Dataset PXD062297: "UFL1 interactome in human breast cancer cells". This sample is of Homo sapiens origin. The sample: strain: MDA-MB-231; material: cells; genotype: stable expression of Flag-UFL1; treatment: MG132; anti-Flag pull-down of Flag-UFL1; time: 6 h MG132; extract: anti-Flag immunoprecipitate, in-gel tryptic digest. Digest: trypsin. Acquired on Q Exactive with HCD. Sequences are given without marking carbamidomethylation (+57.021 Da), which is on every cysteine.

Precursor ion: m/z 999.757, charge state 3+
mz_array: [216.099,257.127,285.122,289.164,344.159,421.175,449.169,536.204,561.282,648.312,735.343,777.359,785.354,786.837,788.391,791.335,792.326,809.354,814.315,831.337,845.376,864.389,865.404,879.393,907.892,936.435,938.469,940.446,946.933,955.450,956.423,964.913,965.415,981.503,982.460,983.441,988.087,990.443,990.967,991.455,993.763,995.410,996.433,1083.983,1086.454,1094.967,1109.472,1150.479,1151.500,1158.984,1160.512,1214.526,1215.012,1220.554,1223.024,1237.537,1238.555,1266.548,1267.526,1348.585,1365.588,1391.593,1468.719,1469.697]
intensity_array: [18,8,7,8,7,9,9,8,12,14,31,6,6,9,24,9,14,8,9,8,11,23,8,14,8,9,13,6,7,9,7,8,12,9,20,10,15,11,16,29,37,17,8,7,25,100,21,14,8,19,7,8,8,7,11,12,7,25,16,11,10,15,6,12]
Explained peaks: no ion series assigned
Matches: unidentified